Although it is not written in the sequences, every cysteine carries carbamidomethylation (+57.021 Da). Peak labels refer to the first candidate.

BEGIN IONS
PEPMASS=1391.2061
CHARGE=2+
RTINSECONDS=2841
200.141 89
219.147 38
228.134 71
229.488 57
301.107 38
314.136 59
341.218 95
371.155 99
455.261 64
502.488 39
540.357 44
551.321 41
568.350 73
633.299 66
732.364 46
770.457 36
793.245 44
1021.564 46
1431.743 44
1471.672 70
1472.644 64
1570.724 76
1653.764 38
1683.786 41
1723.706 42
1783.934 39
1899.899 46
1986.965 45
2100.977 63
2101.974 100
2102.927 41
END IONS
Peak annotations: {"a2": 200.141, "b2": 228.134, "b3": 341.218, "b4": 455.261, "b5-NH3": 551.321, "b5": 568.350, "y12": 1471.672, "y13": 1570.724, "y14": 1683.786, "y16": 1899.899, "y18": 2100.977, "y18 iso1": 2101.974}
Top hit: NLLNLINSDTLVCAEEEYESITLK - 90%
Calculated mass: 2780.3790 Da | Intensity explained: 47% | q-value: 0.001 | Precursor neutral mass: 2780.398 Da

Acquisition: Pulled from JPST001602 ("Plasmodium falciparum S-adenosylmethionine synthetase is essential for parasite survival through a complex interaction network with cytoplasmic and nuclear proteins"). Conditions of this sample: organism: Plasmodium falciparum; strain: NF54; extract: streptavidin pull-down of biotinylated proteins; method: nanoLC-MS/MS Orbitrap Exploris 480 DDA positive mode. The proteins were cleaved with trypsin. The data were collected using HCD fragmentation.